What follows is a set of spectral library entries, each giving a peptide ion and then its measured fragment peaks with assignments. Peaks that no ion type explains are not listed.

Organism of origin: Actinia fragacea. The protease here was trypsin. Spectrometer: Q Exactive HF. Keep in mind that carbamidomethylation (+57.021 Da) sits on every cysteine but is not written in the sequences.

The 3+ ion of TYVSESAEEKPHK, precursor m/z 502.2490
102.055 : 9 <immonium E>
110.071 : 25 <immonium H>
129.102 : 49 <y1-H2O>
130.086 : 10 <y1-NH3>
136.075 : 33 <immonium Y>
147.112 : 20 <y1>
237.122 : 100 <a2>
265.117 : 22 <b2>
363.212 : 10 <y3-H2O>
381.223 : 22 <y3>
509.316 : 5 <y4>
518.753 : 9 <y9-H2O(2+)>
571.275 : 20 <y10(2+)>
620.809 : 8 <y11(2+)>
638.360 : 7 <y5>
767.401 : 7 <y6>
838.435 : 9 <y7>
925.473 : 17 <y8>
1141.540 : 10 <y10>
Match probability: 0.99

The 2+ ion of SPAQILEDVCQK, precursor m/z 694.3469
101.071 : 42 <immonium Q>
129.102 : 30 <y1-H2O>
130.086 : 14 <y1-NH3>
133.042 : 13 <immonium C(cam)>
141.101 : 12 <PA-CO internal>
147.112 : 29 <y1>
157.096 : 59 <a2>
169.096 : 11 <PA internal>
185.091 : 61 <b2>
200.102 : 34 <AQ internal>
228.133 : 10 <a3>
238.117 : 21 <b3-H2O>
242.148 : 12 <QI internal>
256.128 : 48 <b3>
258.144 : 12 <y2-NH3>
275.170 : 11 <y2>
289.095 : 9 <CQ internal>
297.154 : 35 <PAQ internal>
366.176 : 9 <b4-H2O>
367.160 : 10 <b4-NH3>
384.185 : 73 <b4>
410.237 : 8 <PAQI internal>
435.199 : 56 <y3>
469.274 : 15 <a5>
497.269 : 23 <b5>
534.268 : 36 <y4>
642.318 : 11 <y11-NH3(2+)>
649.294 : 28 <y5>
650.828 : 8 <y11(2+)>
778.335 : 47 <y6>
891.419 : 100 <y7>
1004.501 : 64 <y8>
1115.533 : 17 <y9-NH3>
1132.557 : 17 <y9>
1203.596 : 29 <y10>
Match probability: 0.99

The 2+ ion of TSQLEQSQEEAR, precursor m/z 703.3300
101.071 : 100 <immonium Q>
102.055 : 8 <immonium E>
161.092 : 15 <a2>
171.076 : 11 <b2-H2O>
175.118 : 19 <y1>
189.086 : 14 <b2>
214.154 : 12 <QL-CO internal>
216.097 : 25 <SQ internal>
225.122 : 6 <LE-H2O internal>
242.149 : 9 <QL internal>
243.133 : 6 <LE internal>
246.155 : 26 <y2>
299.134 : 22 <b3-H2O>
317.144 : 33 <b3>
329.181 : 10 <SQL internal>
371.191 : 10 <QLE internal>
375.198 : 14 <y3>
402.234 : 7 <a4>
412.218 : 12 <b4-H2O>
430.227 : 27 <b4>
504.238 : 16 <y4>
541.261 : 5 <b5-H2O>
559.271 : 6 <b5>
600.282 : 19 <y10-H2O(2+)>
632.296 : 17 <y5>
719.327 : 65 <y6>
829.379 : 9 <y7-H2O>
830.367 : 13 <y7-NH3>
847.386 : 74 <y7>
958.415 : 9 <y8-H2O>
976.427 : 93 <y8>
1072.488 : 6 <y9-NH3>
1089.512 : 66 <y9>
1200.547 : 8 <y10-NH3>
1217.569 : 8 <y10>
Match probability: 0.99

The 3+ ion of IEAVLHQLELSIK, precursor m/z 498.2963
101.071 : 20 <immonium Q>
102.055 : 40 <immonium E>
110.071 : 52 <immonium H>
129.102 : 72 <y1-H2O>
130.086 : 61 <y1-NH3>
143.117 : 58 <AV-CO internal>
147.112 : 97 <y1>
171.112 : 38 <AV internal>
201.086 : 27 <EA internal>
201.123 : 32 <LS internal>
215.138 : 100 <a2>
243.133 : 71 <b2>
251.149 : 17 <LH internal>
260.195 : 26 <y2>
266.124 : 16 <HQ internal>
300.153 : 25 <EAV internal>
347.228 : 22 <y3>
460.310 : 18 <y4>
484.280 : 57 <y8(2+)>
540.823 : 37 <y9(2+)>
571.337 : 30 <y5-H2O>
589.351 : 13 <y5>
590.355 : 14 <y10(2+)>
625.874 : 46 <y11(2+)>
681.387 : 13 <y12-H2O(2+)>
681.887 : 17 <y12-NH3(2+)>
690.396 : 27 <y12(2+)>
702.435 : 24 <y6>
791.434 : 18 <b7>
830.492 : 36 <y7>
967.549 : 53 <y8>
1080.634 : 19 <y9>
Match probability: 0.99

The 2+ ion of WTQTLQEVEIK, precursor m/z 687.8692
101.071 : 29 <immonium Q>
129.102 : 34 <y1-H2O>
130.086 : 17 <y1-NH3>
147.112 : 30 <y1>
159.091 : 100 <immonium W>
260.138 : 17 <a2>
260.196 : 30 <y2>
288.133 : 24 <b2>
371.190 : 9 <LQE internal>
371.227 : 11 <y3-H2O>
389.237 : 20 <y3>
470.256 : 13 <LQEV internal>
488.305 : 19 <y4>
500.209 : 13 <b4-NH3>
535.293 : 20 <y9-H2O(2+)>
617.349 : 23 <y5>
728.377 : 20 <y6-NH3>
745.407 : 28 <y6>
858.489 : 36 <y7>
959.535 : 52 <y8>
1070.559 : 17 <y9-NH3>
1087.596 : 38 <y9>
1188.643 : 24 <y10>
Match probability: 0.99

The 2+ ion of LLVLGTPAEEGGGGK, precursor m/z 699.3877
129.102 : 14 <y1-H2O>
143.118 : 6 <LG-CO internal>
147.112 : 8 <y1>
171.112 : 20 <LG internal>
185.164 : 19 <LV-CO internal>
199.179 : 43 <a2>
213.159 : 15 <LV internal>
227.174 : 100 <b2>
301.114 : 6 <EGGG internal>
326.242 : 50 <b3>
375.195 : 7 <y5>
401.189 : 12 <y9(2+)>
504.238 : 6 <y6>
527.757 : 9 <y12-H2O(2+)>
577.294 : 9 <y13-H2O(2+)>
633.279 : 8 <y7>
704.318 : 11 <y8>
801.369 : 90 <y9>
902.415 : 19 <y10>
941.424 : 18 <y11-H2O>
959.436 : 73 <y11>
1054.509 : 12 <y12-H2O>
1072.523 : 45 <y12>
1171.583 : 22 <y13>
Match probability: 0.99